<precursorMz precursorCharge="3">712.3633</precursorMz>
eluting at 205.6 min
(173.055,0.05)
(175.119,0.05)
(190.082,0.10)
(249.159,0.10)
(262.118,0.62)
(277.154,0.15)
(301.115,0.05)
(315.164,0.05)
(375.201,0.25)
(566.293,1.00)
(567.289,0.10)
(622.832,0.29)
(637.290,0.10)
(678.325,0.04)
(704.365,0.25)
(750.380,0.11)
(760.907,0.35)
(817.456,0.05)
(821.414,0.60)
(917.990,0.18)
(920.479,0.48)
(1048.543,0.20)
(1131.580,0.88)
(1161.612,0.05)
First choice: DGQSNLLYLPLDKMVEGSR (0.99)
PTMs: none; Elemental formula: C92H151N25O31S; Mass error: -2.2 ppm; Share of listed intensity explained: 57%; Backbone bonds with an ion: 9 of 18; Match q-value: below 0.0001; Species: Pseudomonas putida; Precursor neutral mass: 2134.068 Da; Residues the ladder does not order: D1-G2, S4-N5, P10-K13, M14-S18
Fragment assignments:
(173.055,0.05) (b(2))
(175.119,0.05) (y(1))
(190.082,0.10) (unknown)
(249.159,0.10) (int LY-28)
(262.118,0.62) (unknown)
(277.154,0.15) (int LY)
(301.115,0.05) (b(3))
(315.164,0.05) (int SNL)
(375.201,0.25) (unknown)
(566.293,1.00) (y(10)^2)
(567.289,0.10) (unknown)
(622.832,0.29) (y(11)^2)
(637.290,0.10) (unknown)
(678.325,0.04) (y(6))
(704.365,0.25) (y(12)^2)
(750.380,0.11) (unknown)
(760.907,0.35) (y(13)^2)
(817.456,0.05) (y(14)^2)
(821.414,0.60) (unknown)
(917.990,0.18) (y(16)^2)
(920.479,0.48) (unknown)
(1048.543,0.20) (unknown)
(1131.580,0.88) (y(10))
(1161.612,0.05) (unknown)
Likely also present: FNLQVALFDAER, charge 2, m/z 711.87; its peaks: 262.118 b(2) | 375.201 b(3) | 637.290 y(5) | 750.380 y(6) | 821.414 y(7) | 920.479 y(8) | 1048.543 b(9)

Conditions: Origin (species): Pseudomonas putida KT2440. Experimental condition: strain: PaW85 (KT2440 isogenic); material: whole cells; genotype: rluA deletion; medium: M9 glucose + casamino acids; time: mid-log phase. Peptides were produced with trypsin as the protease. The instrument was LTQ Orbitrap XL.